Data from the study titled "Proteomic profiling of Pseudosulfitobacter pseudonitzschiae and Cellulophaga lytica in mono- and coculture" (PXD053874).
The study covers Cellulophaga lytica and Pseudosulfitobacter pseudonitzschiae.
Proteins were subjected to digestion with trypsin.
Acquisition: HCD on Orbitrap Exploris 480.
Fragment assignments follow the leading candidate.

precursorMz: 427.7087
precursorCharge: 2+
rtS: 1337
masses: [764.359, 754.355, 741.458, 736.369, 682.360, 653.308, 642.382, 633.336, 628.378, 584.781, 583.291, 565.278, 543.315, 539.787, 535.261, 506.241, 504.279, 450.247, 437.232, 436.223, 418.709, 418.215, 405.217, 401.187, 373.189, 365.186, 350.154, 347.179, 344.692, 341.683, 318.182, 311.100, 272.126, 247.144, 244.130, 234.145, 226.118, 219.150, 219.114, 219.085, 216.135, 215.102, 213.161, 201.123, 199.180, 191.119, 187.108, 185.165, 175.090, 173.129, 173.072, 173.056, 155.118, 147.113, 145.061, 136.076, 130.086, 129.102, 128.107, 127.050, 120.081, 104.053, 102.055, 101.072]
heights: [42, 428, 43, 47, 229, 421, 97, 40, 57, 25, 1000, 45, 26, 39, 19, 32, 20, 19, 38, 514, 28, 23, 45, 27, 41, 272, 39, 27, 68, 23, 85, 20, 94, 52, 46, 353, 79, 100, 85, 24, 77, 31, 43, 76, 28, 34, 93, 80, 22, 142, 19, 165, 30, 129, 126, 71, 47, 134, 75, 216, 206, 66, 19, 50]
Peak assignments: y1 +K at 147.113 | y2 +S at 234.145 | y3 +M at 365.186 | y4 +A at 436.223 | y5 +F at 583.291 | y6 +V at 682.360 | y6++ at 341.683 | b2 +GD at 173.056 | b3 +V at 272.126 | y1-H2O at 129.102 | y1-NH3 at 130.086 | y2-H2O at 216.135 | y3-H2O at 347.179 | y4-H2O at 418.215 | y5-H2O at 565.278 | b4-H2O at 401.187 | a2 at 145.061 | a3 at 244.130 | int. DV-CO at 187.108 | int. FA-CO at 191.119 | int. DV at 215.102 | int. FA at 219.114 | int. VF-CO at 219.150 | int. VF at 247.144 | int. VFA at 318.182 | int. FAM at 350.154 | Imm-M at 104.053 | Imm-F at 120.081
Sequences that fit:
1. GDVFAMSK 0.99
Elemental formula: C37H59N9O12S
Matched intensity: 62%
Bonds covered: 6 of 7
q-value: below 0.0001
From protein: Molybdenum cofactor biosynthesis protein C (Celly_1576, F0R9R8)
Protein positions: 39-46
Organism: Cellulophaga lytica
Observed mass: 853.403 Da
Order not fixed by the main ion series: G1-D2